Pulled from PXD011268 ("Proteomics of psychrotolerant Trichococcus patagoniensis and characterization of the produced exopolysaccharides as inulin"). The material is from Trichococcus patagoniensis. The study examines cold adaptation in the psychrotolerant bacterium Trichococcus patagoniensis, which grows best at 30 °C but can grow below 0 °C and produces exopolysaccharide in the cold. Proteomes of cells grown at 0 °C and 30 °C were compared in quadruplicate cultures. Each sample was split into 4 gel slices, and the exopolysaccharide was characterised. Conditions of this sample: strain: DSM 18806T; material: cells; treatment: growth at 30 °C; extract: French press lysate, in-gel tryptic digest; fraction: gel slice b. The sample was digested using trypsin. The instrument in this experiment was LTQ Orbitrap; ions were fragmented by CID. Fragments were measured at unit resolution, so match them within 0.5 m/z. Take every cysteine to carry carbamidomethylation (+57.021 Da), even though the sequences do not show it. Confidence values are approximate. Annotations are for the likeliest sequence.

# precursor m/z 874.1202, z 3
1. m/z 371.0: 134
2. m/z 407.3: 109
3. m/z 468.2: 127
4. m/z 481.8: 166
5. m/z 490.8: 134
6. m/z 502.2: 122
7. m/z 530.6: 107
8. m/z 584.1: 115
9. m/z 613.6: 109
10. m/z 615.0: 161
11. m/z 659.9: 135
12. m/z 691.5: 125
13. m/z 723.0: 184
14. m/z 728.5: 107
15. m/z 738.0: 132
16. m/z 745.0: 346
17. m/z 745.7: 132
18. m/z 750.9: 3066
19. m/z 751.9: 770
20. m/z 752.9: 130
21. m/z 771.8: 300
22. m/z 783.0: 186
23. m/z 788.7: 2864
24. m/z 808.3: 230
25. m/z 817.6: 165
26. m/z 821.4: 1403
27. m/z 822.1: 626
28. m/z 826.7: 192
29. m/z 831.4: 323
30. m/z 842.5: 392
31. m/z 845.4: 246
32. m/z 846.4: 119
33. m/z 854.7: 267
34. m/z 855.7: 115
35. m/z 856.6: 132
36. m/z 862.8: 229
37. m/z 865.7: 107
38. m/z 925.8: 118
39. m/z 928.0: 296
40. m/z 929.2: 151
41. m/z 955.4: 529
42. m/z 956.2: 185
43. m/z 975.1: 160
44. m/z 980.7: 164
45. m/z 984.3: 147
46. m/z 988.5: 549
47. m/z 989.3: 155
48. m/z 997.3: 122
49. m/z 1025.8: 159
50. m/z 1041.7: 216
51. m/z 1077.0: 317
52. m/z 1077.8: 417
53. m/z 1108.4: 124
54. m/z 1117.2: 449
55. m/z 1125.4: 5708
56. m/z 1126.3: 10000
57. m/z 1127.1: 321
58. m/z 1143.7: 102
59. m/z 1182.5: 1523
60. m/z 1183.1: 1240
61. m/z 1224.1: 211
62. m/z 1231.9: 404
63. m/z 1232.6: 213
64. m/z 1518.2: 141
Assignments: 750.9: y19+++ | 771.8: y12++ | 788.7: y20+++ | 821.4: b15++ or y21+++ | 845.4: y22+++ | 928.0: y15++ | 1041.7: y17++ | 1077.0: y18++ | 1077.8: b20++ | 1125.4: y19++ | 1182.5: y20++ | 1231.9: y21++
Peptide matches:
1. SAVLPANIIQAQRDYFGAHTYER | confident
PTMs: none; Elemental formula: C117H178N34O35; Precursor error: +7.4 ppm; Backbone bonds with an ion: 9 of 22; Source protein: 6-phosphogluconate dehydrogenase, decarboxylating (C8U37_10721, A0A2T5ILF1); Protein positions: 436-458; Measured neutral mass: 2619.339 Da